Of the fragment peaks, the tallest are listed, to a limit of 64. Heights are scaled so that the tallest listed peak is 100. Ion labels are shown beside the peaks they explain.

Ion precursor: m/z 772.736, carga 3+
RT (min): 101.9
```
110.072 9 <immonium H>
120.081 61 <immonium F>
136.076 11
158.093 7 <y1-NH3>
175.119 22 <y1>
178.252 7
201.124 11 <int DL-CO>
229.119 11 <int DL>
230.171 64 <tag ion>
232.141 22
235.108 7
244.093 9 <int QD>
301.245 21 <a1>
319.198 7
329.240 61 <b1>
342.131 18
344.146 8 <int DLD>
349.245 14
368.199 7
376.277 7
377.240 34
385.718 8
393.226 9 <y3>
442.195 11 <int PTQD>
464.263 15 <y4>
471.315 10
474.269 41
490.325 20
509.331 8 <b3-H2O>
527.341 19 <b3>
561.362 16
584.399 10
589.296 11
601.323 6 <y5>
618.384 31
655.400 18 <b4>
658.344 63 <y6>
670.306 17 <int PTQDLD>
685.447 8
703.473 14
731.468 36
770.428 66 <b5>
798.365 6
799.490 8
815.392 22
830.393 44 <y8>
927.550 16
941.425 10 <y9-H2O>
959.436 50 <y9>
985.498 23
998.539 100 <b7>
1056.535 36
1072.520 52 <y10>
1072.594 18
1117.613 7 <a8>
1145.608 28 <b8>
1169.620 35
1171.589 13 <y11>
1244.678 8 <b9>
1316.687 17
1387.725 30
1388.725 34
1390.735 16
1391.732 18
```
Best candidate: [TMT6plex]-VPTQDLDFVIEGDGHAFAR, 99%
Modifications: a TMT 6/10/11-plex tag on the N-terminus
Formula: C101[13C]4H159N26[15N]O32
Bond coverage: 14 of 18
Protein match: Polynucleotide adenylyltransferase region (Dhaf_3428, B8FPL4)
Protein positions: 488-506
Organism: Desulfitobacterium hafniense
Measured neutral mass: 2315.186 Da

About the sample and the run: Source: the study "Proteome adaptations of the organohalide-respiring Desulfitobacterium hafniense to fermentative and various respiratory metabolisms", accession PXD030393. Origin (species): Desulfitobacterium hafniense DCB-2. The sample: strain: DCB-2; material: cells; extract: OFF-Gel peptide fraction; fraction: 01. The protein sample was treated with trypsin for digestion. Instrument and fragmentation method: Orbitrap Fusion Lumos, HCD.